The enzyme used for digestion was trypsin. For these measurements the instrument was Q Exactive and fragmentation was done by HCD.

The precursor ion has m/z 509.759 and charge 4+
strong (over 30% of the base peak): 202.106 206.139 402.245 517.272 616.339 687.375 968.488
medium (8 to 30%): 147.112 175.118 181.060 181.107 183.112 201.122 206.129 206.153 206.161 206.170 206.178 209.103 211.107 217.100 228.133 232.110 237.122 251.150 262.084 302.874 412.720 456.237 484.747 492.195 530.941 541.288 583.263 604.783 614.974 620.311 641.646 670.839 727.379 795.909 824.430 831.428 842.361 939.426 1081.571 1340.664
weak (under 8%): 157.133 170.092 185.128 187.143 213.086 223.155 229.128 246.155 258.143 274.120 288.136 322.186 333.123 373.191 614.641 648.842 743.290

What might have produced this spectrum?
INM[Oxidation]AHLC[Carbamidomethyl]VIGSHAVN[Deamidated]GVAR
Match probability: 99%
Lower-ranked matches: n/a

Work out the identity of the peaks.
175.118 (y1), 181.107 (internal AH-CO), 209.103 (internal AH), 211.107 (b2-NH3), 223.155 (internal HL-CO), 228.133 (b2), 229.128 (y2-NH3), 246.155 (y2), 251.150 (internal HL), 258.143 (internal IGS), 262.084 (internal NM[Oxidation]), 274.120 (internal LC[Carbamidomethyl]), 322.186 (internal AHL), 333.123 (internal NM[Oxidation]A), 373.191 (internal LC[Carbamidomethyl]V), 402.245 (y4), 412.720 (y8++), 456.237 (y9++), 484.747 (y10++), 517.272 (y5), 530.941 (y15+++), 541.288 (y11++), 583.263 (b5), 616.339 (y6), 641.646 (y18+++), 670.839 (y13++), 687.375 (y7), 727.379 (y14++), 795.909 (y15++), 824.430 (y8), 831.428 (y16++), 968.488 (y10), 1081.571 (y11), 1340.664 (y13)

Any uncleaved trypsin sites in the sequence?
There are none.

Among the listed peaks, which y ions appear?
y1, y2, y4, y5, y6, y7, y8, y9, y10, y11, y13, y14, y15, y16 and y18.

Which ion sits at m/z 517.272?
The ion y5 gives the peak at m/z 517.272; it corresponds to the last 5 residues (NGVAR), charge 1+.

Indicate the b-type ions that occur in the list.
b2 and b5.